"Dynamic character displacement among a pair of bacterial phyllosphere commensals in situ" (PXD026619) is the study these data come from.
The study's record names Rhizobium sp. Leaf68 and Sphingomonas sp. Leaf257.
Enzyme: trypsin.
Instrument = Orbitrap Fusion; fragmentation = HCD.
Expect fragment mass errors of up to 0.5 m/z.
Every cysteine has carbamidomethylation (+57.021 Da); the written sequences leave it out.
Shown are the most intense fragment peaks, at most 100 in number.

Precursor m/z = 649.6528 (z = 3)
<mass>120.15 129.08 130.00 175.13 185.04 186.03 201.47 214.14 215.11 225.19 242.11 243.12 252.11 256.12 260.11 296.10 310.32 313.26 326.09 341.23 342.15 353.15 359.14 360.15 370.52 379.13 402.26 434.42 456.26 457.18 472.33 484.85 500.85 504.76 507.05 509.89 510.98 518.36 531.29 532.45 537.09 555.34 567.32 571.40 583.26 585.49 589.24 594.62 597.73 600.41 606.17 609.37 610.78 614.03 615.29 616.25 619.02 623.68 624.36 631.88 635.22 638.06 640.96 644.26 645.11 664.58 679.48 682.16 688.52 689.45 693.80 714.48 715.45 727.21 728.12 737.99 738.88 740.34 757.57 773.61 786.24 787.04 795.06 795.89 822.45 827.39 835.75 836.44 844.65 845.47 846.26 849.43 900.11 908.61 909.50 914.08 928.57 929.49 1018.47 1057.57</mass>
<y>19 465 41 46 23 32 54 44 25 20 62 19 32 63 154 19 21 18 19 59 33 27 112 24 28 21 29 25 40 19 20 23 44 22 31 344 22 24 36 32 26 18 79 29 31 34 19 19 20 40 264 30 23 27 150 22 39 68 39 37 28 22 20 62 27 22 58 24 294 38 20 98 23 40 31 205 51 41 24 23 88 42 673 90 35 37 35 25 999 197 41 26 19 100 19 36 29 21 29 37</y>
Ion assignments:
- 175.13: y1
- 260.11: b2
- 359.14: b3
- 360.15: b3 isotope
- 402.26: y3
- 509.89: y8++
- 531.29: y4
- 606.17: y15+++
- 615.29: y10-NH3++ or y10-H2O++
- 688.52: y11++
- 737.99: y12++
- 795.06: y13++
- 844.65: y14++
- 908.61: y15++
- 1018.47: y8
First choice: MKVNVEIDCTPEEARR
How sure: near certain, 99%
Mods: only the fixed ones; Share of listed intensity explained: 50%; Precursor neutral mass: 1945.937 Da; Residues whose order the peaks leave open: E6-D8, C9-E12, A14-R15